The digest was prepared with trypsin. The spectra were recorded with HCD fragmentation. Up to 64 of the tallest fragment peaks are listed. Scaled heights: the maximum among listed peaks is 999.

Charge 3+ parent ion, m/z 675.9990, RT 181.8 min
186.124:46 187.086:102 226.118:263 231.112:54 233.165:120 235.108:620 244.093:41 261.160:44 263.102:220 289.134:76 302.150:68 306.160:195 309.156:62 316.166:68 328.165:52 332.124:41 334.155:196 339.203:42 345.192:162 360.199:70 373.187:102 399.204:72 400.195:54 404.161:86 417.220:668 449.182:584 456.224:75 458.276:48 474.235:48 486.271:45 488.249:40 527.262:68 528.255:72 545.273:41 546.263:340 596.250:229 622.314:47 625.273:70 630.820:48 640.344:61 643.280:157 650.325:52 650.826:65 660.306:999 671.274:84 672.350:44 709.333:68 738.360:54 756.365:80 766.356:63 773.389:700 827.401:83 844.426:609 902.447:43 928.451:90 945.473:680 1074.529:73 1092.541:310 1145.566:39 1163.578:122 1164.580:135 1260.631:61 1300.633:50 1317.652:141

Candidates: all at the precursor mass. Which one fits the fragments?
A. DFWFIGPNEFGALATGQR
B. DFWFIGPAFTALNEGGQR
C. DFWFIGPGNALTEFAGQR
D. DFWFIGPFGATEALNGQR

Answer: B
Match counts for b and y ions: 10 for A, 17 for B, 10 for C and 11 for D.

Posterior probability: 0.99
Explained peaks:
| m/z | ion |
|---|---|
| 660.306 | y6 |
| 773.389 | y7 |
| 945.473 | y9 |
| 417.220 | y4 |
| 235.108 | a2 |
| 844.426 | y8 |
| 449.182 | b3 |
| 546.263 | y5 |
| 1092.541 | y10 |
| 226.118 | int GPA |
| 596.250 | b4 |
| 263.102 | b2 |
| 334.155 | int FW |
| 306.160 | int FW-28 |
| 643.280 | y6-17 |
| 1317.652 | y13 |
| 1164.580 | y11 13C |
| 1163.578 | y11 |
| 233.165 | int FI-28 |
| 373.187 | int GPAF |
| 928.451 | y9-17 |
| 827.401 | y8-17 |
| 756.365 | y7-17 |
| 1074.529 | y10-18 |
| 528.255 | y5-18 |
| 360.199 | y3 |
| 316.166 | int PAF |
| 709.333 | b5 |
| 650.826 | y13-18^2 13C |
| 766.356 | b6 |
| 1260.631 | y12 |
| 738.360 | a6 |
| 400.195 | y4-17 |
| 650.325 | y13-18^2 |
| 1300.633 | y13-17 |
| 630.820 | y12^2 |
| 261.160 | int FI |
| 339.203 | int IGPA |
| 244.093 | int NE |
| 488.249 | int PAFTA |
| 1145.566 | y11-18 |